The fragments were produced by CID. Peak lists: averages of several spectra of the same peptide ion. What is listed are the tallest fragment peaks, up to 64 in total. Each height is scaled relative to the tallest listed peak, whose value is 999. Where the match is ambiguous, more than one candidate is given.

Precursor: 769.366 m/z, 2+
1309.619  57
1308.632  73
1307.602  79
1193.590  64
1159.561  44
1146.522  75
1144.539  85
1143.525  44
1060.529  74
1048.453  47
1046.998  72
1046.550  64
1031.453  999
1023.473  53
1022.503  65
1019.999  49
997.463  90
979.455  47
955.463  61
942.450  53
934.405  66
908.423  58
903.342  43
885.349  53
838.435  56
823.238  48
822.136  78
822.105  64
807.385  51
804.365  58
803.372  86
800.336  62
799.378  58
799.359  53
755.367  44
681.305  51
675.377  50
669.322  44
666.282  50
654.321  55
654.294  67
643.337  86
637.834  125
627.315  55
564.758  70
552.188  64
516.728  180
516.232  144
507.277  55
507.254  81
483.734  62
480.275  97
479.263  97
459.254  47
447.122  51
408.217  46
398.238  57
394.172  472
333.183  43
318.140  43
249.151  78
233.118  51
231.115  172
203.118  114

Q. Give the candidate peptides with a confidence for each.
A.
1) MVYLPMC(cam)YIYGK [confident, 99%]

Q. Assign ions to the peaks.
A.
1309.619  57 n/a
1308.632  73 n/a
1307.602  79 y10
1193.590  64 n/a
1159.561  44 n/a
1146.522  75 n/a
1144.539  85 y9
1143.525  44 n/a
1060.529  74 n/a
1048.453  47 n/a
1046.998  72 n/a
1046.550  64 n/a
1031.453  999 y8
1023.473  53 n/a
1022.503  65 n/a
1019.999  49 n/a
997.463  90 n/a
979.455  47 n/a
955.463  61 n/a
942.450  53 n/a
934.405  66 y7
908.423  58 n/a
903.342  43 n/a
885.349  53 n/a
838.435  56 n/a
823.238  48 n/a
822.136  78 n/a
822.105  64 n/a
807.385  51 n/a
804.365  58 y6 iso1
803.372  86 y6
800.336  62 n/a
799.378  58 n/a
799.359  53 n/a
755.367  44 n/a
681.305  51 n/a
675.377  50 n/a
669.322  44 n/a
666.282  50 n/a
654.321  55 n/a
654.294  67 y10(2+)
643.337  86 y5
637.834  125 n/a
627.315  55 n/a
564.758  70 n/a
552.188  64 int(PMC(cam)Y)
516.728  180 y8(2+) iso1
516.232  144 y8(2+)
507.277  55 n/a
507.254  81 b4
483.734  62 n/a
480.275  97 y4
479.263  97 a4
459.254  47 n/a
447.122  51 n/a
408.217  46 n/a
398.238  57 n/a
394.172  472 b3
333.183  43 n/a
318.140  43 n/a
249.151  78 n/a
233.118  51 n/a
231.115  172 b2
203.118  114 a2